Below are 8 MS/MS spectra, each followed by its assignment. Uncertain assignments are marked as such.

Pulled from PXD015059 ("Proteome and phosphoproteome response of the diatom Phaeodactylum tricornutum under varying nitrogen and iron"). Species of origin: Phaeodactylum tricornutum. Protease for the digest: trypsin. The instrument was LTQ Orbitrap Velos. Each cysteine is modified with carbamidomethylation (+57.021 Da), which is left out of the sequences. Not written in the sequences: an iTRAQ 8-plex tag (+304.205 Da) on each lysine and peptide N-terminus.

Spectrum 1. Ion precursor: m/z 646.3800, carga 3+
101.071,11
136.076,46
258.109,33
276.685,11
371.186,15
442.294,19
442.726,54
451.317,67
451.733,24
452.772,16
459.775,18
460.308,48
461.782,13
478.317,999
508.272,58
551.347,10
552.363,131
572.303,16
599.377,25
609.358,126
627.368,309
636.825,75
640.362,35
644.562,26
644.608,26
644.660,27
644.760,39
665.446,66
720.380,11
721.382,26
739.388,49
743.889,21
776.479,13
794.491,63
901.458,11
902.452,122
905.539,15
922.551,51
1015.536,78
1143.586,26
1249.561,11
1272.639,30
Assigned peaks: 451.317 y1+ +K; 665.446 y3+ +TI; 794.491 y4+ +E; 922.551 y5+ +Q; 461.782 y5++; 902.452 b5+; 451.733 b5++; 1015.536 b6+ +L; 508.272 b6++; 1143.586 b7+ +Q; 572.303 b7++; 1272.639 b8+ +E; 636.825 b8++; 743.889 b10++ +TI; 776.479 y4-H2O+; 905.539 y5-NH3+; 452.772 y5-H2O++; 442.726 b5-H2O++; 640.362 prec-H2O+++; 371.186 ELQ internal; 101.071 imm(Q)
Plausible peptides:
* SLMHELQETIK - speculative

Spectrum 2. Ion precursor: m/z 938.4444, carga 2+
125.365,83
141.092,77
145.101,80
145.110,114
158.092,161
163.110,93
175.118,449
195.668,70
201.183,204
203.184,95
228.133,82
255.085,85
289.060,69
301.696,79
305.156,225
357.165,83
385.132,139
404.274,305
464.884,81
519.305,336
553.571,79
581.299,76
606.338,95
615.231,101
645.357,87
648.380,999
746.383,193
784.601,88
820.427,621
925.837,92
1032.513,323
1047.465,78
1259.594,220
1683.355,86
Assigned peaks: none made
Plausible peptides: no reliable match

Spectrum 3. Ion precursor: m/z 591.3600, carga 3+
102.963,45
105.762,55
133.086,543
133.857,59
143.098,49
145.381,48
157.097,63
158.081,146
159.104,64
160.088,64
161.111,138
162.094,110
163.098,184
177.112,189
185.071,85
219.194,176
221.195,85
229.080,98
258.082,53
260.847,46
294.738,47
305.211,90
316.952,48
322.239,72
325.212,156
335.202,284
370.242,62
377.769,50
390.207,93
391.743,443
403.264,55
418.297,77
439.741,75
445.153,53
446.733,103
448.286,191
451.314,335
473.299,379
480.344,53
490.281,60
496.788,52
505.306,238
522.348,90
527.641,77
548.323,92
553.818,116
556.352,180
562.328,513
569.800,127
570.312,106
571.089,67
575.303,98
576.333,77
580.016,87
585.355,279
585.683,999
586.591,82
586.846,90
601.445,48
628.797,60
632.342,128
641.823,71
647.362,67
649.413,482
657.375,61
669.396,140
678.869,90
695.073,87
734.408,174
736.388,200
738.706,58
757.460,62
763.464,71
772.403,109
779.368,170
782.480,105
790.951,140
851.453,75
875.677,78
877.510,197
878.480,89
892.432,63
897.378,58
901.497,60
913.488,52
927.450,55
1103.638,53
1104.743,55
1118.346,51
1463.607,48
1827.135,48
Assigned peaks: 451.314 y1+ +K; 649.413 y3+ +PT; 325.212 y3++; 763.464 y4+ +N; 877.510 y5+ +N; 669.396 b4+; 335.202 b4++; 782.480 b5+ +L; 391.743 b5++; 448.286 b6++ +L; 505.306 b7++ +N; 562.328 b8++ +N; 553.818 b8-NH3++; 585.355 prec-H2O+++; 585.683 prec-NH3+++; 305.211 intact tag
Plausible peptides:
* VAGHLLNNPTK - fair

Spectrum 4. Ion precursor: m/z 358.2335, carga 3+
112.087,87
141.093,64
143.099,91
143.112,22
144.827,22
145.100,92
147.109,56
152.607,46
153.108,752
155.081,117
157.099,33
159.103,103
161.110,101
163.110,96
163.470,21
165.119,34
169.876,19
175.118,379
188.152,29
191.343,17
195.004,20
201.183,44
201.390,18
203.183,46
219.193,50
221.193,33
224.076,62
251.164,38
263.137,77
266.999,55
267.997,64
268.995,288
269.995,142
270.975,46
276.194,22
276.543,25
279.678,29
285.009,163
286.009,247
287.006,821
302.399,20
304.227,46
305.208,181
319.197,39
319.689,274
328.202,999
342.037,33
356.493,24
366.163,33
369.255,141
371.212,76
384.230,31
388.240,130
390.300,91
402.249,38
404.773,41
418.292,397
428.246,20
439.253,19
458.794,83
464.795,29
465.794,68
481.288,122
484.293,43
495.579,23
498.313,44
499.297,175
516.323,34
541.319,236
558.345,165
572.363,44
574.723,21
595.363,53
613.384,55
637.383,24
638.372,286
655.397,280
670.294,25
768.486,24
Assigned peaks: 175.118 y1+ +R; 388.240 y3+ +GR; 251.164 y4++ +I; 558.345 y5+ +G; 279.678 y5++; 655.397 y6+ +P; 328.202 y6++; 418.292 b1+ +I; 572.363 b3+ +PG; 371.212 y3-NH3+; 484.293 y4-NH3+; 541.319 y5-NH3+; 638.372 y6-NH3+; 319.689 y6-NH3++; 390.300 a1+; 481.288 PGIGR internal; 112.087 imm(R-NH3)
Plausible peptides:
* IPGIGRR - fair

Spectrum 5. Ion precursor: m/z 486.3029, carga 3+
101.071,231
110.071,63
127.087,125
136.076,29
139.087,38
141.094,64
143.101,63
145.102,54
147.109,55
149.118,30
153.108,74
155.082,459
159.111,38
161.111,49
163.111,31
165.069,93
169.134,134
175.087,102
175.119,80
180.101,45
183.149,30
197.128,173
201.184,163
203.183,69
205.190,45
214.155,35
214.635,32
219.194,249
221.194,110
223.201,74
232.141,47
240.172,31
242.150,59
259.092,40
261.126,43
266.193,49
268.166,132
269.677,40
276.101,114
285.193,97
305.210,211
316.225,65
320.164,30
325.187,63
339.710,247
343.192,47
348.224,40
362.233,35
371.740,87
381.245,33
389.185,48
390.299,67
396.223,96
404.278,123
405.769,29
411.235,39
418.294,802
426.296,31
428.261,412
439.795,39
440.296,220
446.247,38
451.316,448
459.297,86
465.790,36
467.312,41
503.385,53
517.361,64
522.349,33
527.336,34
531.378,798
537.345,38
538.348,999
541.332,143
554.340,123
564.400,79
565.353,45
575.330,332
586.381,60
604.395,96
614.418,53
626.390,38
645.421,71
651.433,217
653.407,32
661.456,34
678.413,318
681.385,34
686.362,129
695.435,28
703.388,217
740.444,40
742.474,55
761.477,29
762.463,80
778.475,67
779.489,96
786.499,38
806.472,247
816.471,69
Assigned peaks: 451.316 y1+ +K; 538.348 y2+ +S; 269.677 y2++; 651.433 y3+ +L; 779.489 y4+ +Q; 418.294 b1+ +L; 531.378 b2+ +I; 678.413 b3+ +M(+15.99); 806.472 b4+ +Q; 761.477 y4-H2O+; 762.463 y4-NH3+; 381.245 y4-H2O++; 614.418 b3-CH4SO+; 742.474 b4-CH4SO+; 390.299 a1+; 503.385 a2+; 778.475 a4+; 389.185 IM(+15.99)Q internal; 101.071 imm(Q); 305.210 intact tag
Plausible peptides:
* LIM(+15.99)QLSK - good
Bonds covered: 6 of 6; Protein: Myosin D (C6JVY6)

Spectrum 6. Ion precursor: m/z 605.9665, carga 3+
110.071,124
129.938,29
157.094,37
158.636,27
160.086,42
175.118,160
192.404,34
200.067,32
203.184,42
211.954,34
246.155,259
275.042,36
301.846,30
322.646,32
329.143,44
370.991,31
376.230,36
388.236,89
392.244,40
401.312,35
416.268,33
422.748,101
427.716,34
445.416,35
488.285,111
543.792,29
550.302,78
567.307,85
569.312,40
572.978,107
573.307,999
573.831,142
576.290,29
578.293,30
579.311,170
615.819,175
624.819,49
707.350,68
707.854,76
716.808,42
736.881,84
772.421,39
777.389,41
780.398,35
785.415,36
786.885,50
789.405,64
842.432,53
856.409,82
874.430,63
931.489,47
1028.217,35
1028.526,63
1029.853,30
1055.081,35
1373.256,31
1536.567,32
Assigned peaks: 175.118 y1+ +R; 246.155 y2+ +A; 488.285 y4+ +LE; 777.389 y7+ +SSD; 874.430 y8+ +P; 392.244 b1+ +S; 388.236 b4++ +LNR; 856.409 y8-H2O+; 422.748 b5-H3PO4++; 615.819 b9-H3PO4++; 736.881 b11-H3PO4++; 573.307 prec-H3PO4+++
Plausible peptides:
* SLNRS(+79.97)PSSDLEAR - good
Bonds covered: 7 of 12; Protein: Autophagy-related protein 13 N-terminal domain-containing protein (PTTT1_LOCUS33150, A0A8J9X5B0)

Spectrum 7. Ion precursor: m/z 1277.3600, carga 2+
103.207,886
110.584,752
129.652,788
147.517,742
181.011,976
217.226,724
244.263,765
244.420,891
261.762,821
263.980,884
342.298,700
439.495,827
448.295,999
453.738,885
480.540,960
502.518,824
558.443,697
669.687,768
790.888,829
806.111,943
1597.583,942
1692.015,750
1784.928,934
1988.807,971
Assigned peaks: none made
Plausible peptides: not identified

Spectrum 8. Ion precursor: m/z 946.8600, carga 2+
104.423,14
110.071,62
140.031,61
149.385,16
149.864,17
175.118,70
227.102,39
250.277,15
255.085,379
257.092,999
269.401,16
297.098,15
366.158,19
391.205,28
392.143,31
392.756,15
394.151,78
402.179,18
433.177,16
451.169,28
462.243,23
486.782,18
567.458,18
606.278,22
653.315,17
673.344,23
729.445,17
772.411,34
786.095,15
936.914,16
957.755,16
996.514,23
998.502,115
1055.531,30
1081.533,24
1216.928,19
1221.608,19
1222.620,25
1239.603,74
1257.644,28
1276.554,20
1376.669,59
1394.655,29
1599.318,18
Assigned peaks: none made
Plausible peptides: unidentified